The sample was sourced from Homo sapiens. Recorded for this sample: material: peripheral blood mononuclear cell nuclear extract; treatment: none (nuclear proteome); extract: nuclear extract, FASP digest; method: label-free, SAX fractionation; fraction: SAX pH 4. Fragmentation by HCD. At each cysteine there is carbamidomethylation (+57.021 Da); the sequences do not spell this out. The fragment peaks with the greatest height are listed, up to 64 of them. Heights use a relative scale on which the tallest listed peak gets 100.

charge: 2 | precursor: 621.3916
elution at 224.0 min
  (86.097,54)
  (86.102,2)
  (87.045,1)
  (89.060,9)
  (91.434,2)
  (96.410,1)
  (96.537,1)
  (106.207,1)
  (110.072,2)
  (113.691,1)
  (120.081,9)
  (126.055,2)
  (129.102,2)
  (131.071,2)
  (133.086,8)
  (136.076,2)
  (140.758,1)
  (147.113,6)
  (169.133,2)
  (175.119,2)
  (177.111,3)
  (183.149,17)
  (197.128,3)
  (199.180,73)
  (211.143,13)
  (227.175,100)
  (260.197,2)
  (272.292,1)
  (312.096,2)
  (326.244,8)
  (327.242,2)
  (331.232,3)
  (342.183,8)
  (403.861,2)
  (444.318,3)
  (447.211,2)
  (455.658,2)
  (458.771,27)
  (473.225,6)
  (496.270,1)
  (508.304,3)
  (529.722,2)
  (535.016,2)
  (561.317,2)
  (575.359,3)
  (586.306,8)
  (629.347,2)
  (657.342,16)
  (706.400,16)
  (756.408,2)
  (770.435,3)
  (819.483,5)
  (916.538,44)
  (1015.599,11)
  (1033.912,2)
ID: IIVPIMMLAIK, very strong, 99%
Mods: none
Elemental formula: C59H108N12O12S2
Monoisotopic mass: 1240.7651 Da
Explained intensity: 86%
Bonds covered: 9 of 10
Precursor neutral mass: 1240.769 Da
Identified fragments:
mz,ion
86.097,Imm-L/I
129.102,y1-H2O
147.113,y1
169.133,int. VP-CO
183.149,int. PI-CO
197.128,int. VP
199.180,a2
211.143,int. PI
227.175,b2
260.197,y2
326.244,b3
331.232,y3
342.183,int. PIM
444.318,y4
447.211,int. MMLA
458.771,y8^2+
473.225,int. PIMM
508.304,y9^2+
575.359,y5
586.306,int. PIMML
657.342,int. PIMMLA
706.400,y6
819.483,y7
916.538,y8
1015.599,y9